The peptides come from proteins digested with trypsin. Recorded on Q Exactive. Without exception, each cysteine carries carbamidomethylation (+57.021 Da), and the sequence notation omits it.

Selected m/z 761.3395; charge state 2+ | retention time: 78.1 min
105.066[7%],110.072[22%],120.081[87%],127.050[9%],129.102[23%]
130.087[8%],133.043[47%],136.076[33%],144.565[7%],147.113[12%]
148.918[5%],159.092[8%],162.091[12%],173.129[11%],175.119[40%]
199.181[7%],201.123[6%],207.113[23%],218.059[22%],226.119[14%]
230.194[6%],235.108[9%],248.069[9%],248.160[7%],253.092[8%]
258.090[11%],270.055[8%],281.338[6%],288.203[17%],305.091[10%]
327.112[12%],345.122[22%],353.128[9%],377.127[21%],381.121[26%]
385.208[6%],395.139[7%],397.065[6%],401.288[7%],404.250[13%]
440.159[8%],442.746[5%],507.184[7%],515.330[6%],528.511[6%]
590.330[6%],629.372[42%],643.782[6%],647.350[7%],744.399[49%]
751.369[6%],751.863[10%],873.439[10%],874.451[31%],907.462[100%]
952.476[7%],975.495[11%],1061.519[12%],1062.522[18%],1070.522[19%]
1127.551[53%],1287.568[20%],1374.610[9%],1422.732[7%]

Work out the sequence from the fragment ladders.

Precursor: m/z 761.3395; charge: 2+; neutral mass: 1520.664 Da.

y ions in order from the C-terminus, measured from water plus a proton (19.018):
y1 175.119: +156.101 = R
y2 288.203: +113.084 = L/I
y3 401.288: +113.085 = L/I
y4 515.330: +114.042 = N
y5 629.372: +114.042 = N
y6 744.399: +115.027 = D
y7 907.462: +163.063 = Y
y8 1070.522: +163.060 = Y
y9 1127.551: +57.029 = G
y10 1287.568: +160.017 = C(+57.02)
y11 1374.610: +87.042 = S
Delta (MH+ - last y): 147.06 = F

Beginning at a proton (1.007), read the b ions from the N-terminus:
b2 235.108: +234.101 = tentatively A + Y, or F + S, or H + P, order unknown
b3 395.139: +160.031 = C(+57.02)

The spectrum matches FSCGYYDNNILR, whose calculated mass is 1520.672 Da. Note that the steps do not separate L from I.

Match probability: 90%
Annotation:
120.08  imm(F)
133.04  imm(C(cam))
136.08  imm(Y)
175.12  y1
207.11  a2
218.06  internal CG
235.11  b2
248.07  internal SC
288.20  y2
305.09  internal SCG
377.13  b3-H2O
381.12  internal CGY
395.14  b3
401.29  y3
507.18  internal YDNN
515.33  y4
629.37  y5
744.40  y6
907.46  y7
1070.52  y8
1127.55  y9
1287.57  y10
1374.61  y11
Another precursor seems to contribute: CPSLSTPEGWGVTK, charge 2, m/z 759.87; its peaks: y1 147.11, y2 248.16, b2 258.09, b3 345.12, y4 404.25, y5 590.33, y6 647.35, y10 1061.52